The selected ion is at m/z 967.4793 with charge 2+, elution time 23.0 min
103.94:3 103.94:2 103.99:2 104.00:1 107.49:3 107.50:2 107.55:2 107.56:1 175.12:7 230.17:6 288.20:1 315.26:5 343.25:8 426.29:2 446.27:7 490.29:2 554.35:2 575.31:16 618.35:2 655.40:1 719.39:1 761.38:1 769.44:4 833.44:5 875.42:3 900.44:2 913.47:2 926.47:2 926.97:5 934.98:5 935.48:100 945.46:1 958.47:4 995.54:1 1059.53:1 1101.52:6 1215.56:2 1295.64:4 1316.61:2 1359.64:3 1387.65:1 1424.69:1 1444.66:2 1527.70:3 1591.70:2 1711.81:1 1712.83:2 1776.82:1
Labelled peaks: {"175.12": "y1", "230.17": "whole tag", "288.20": "y2", "315.26": "a1", "343.25": "b1", "426.29": "b2-CH4SO", "446.27": "y4", "490.29": "b2", "554.35": "b4-CH4SO", "575.31": "y5", "618.35": "b4", "655.40": "b5-CH4SO", "719.39": "b5", "761.38": "y7", "769.44": "b6-CH4SO", "833.44": "b6", "875.42": "y8", "913.47": "b7-NH3", "935.48": "p-CH4SO(2+)", "958.47": "p-H2O(2+)", "995.54": "b8-CH4SO", "1059.53": "b8", "1101.52": "y10", "1215.56": "y11", "1295.64": "b11-CH4SO", "1316.61": "y12", "1359.64": "b11", "1387.65": "y13", "1444.66": "y14", "1527.70": "b13-H2O", "1591.70": "y15"}
Assignment: [TMT6plex]-LM[Oxidation]GATNPENADEGTIR (prob. 0.99)
Modifications: a TMT 6/10/11-plex tag on the N-terminus and oxidation on M2 | Molecular formula: C76[13C]4H133N22[15N]O30S | Theoretical neutral mass: 1932.9414 Da | Bonds covered: 12 of 15 | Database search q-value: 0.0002 | Precursor neutral mass: 1932.944 Da | Order not fixed by the main ion series: P7-E8, A10-D11, G13-T14

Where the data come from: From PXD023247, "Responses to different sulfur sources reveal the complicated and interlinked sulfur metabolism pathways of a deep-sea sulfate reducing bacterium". Sample source (organism): Oceanidesulfovibrio marinus. Sample conditions: run type: fraction series; strain: CS1; material: cells. Protein digestion was performed with trypsin. The measurements used Q Exactive Plus as the mass spectrometer and HCD for fragmentation.